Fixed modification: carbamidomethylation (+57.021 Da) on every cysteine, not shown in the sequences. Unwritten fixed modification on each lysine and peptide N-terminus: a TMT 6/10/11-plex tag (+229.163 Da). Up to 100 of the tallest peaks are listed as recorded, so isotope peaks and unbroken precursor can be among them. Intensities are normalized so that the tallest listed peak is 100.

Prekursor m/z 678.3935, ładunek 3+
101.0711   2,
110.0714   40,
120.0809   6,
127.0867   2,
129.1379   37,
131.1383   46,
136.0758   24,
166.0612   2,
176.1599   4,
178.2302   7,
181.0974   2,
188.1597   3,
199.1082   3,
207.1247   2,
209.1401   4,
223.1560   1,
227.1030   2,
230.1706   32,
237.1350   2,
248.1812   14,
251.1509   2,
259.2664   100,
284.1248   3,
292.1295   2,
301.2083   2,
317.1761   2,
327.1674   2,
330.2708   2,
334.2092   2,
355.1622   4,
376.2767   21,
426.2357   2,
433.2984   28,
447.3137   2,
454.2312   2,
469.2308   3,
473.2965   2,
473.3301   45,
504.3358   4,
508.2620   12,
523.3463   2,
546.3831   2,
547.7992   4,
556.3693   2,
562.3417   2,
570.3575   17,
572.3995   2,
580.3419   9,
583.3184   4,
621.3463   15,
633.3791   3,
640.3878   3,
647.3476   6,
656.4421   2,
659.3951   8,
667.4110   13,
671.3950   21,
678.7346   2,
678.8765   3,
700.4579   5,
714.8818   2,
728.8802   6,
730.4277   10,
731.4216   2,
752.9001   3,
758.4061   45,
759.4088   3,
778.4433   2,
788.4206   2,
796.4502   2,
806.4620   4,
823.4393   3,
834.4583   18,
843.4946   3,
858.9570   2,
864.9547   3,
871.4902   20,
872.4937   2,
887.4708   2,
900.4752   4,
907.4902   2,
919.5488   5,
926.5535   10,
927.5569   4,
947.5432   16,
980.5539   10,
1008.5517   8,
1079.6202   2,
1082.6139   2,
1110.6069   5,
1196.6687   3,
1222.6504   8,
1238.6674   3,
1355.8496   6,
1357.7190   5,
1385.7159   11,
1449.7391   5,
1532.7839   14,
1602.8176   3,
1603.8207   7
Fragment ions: 376.2767: y(1) +K | 473.3301: y(2) +P | 572.3995: y(3) +V | 700.4579: y(5) +GA | 926.5535: y(7) +PE | 508.2620: b(2) +YD | 621.3463: b(3) +I | 758.4061: b(4) +H | 871.4902: b(5) +I | 1008.5517: b(6) +H | 843.4946: a(5) | 980.5539: a(6) | 284.1248: int PEG | 355.1622: int PEGA | 454.2312: int PEGAV | 110.0714: Imm-H | 136.0758: Imm-Y | 230.1706: tag ion | 129.1379: tag reporter | 131.1383: tag reporter | 759.4088: b(4) M+1 | 872.4937: b(5) M+1 | 927.5569: y(7) M+1
Potential peptides:
* YDIHIHVPEGAVPK, probability 99%
Modifications: only the fixed ones | Theoretical neutral mass: 2032.1511 Da | Precursor error: +3.7 ppm | Matched intensity: 46% | Cleavages seen: 10 of 13 | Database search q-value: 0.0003 | Protein: Lon protease 1 (lon1, P37945) | Location: 660-673 | Taxon: Bacillus subtilis | Order not fixed by the main ion series: Y1-D2, P8-E9, G10-A11

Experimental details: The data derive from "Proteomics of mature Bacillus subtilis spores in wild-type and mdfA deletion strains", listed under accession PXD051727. Biological source: Bacillus subtilis PY79. Conditions of this sample: strain: PY79; material: mature spores; extract: high pH reversed-phase peptide fraction; fraction: 4. The digest was prepared with trypsin. Tandem mass spectra were obtained on Orbitrap Fusion.